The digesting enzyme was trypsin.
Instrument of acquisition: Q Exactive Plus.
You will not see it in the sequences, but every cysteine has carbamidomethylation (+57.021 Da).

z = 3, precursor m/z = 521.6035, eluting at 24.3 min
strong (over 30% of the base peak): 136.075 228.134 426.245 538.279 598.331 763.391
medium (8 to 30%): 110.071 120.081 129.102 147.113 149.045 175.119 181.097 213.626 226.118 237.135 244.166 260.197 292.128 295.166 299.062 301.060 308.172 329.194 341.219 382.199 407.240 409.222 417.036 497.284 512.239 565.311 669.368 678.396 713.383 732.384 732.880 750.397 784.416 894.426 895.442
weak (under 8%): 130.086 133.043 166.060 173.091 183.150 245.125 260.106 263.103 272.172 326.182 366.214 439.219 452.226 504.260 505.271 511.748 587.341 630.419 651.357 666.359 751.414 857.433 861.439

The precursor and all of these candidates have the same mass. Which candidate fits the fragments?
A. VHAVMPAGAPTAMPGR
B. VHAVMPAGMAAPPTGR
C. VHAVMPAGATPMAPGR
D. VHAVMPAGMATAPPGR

VHAVMPAGMATAPPGR, listed as D. Counting the matched b and y ions gives 9 for A, 11 for B, 9 for C and 15 for D.

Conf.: 0.99
Peak labels: 175.119 y1; 329.194 y3; 426.245 y4; 213.626 y4^2; 497.284 y5; 598.331 y6; 669.368 y7; 857.433 y9; 237.135 b2; 308.172 b3; 407.240 b4; 538.279 b5; 763.391 b8; 382.199 b8^2; 894.426 b9; 409.222 y4-NH3; 651.357 y7-H2O; 326.182 y7-H2O^2; 504.260 y11-H2O^2; 173.091 AT internal; 226.118 PAG internal; 260.106 AGM internal; 110.071 imm. H